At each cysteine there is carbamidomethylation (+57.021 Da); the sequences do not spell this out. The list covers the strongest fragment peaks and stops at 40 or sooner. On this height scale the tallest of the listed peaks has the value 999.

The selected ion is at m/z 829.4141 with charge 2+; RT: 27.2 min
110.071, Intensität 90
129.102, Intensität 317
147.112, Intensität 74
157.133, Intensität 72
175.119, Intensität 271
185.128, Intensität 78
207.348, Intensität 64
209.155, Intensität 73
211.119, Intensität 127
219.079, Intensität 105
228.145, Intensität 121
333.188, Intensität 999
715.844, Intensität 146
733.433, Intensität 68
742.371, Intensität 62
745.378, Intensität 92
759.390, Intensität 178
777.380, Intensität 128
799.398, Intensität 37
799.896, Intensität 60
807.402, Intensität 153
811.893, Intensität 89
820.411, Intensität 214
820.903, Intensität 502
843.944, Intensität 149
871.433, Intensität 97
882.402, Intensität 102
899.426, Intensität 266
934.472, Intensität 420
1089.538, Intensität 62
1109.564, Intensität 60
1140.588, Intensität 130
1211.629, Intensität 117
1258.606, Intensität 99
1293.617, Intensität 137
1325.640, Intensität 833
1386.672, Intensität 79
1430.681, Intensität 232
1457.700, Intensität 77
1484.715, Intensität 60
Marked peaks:
y1	175.12
y3	333.19
y7	759.39
y10	1089.54
y12	1293.62
y13	1430.68
y13^2+	715.84
b2	228.15
b8	899.43
b10	1109.56
b12	1325.64
b2-NH3	211.12
b8-NH3	882.40
a8	871.43
prec-H2O^2+	820.41
prec-NH3^2+	820.90
imm. H	110.07
What it could be:
- ARHGFCGIPITDTGR | 0.99
PTMs: only the fixed ones; Chemical formula: C70H112N24O21S; Calculated monoisotopic mass: 1656.8155 Da; Bonds covered: 7 of 14; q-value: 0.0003; From protein: Inosine-5'-monophosphate dehydrogenase 2 (IMPDH2, P12268); Location: 135-149; Organism: Homo sapiens; Order not shown by the fragments: A1-R2, G4-F5, C6-I8, P9-I10, T11-D12, T13-G14

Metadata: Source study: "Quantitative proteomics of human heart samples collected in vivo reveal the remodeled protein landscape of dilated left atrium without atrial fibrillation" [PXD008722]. The analysed material came from Homo sapiens. Experimental condition: material: right atrium biopsy; clinical group: mitral valve regurgitation; fraction: 10. Protease: trypsin. Measured on Q Exactive (HCD).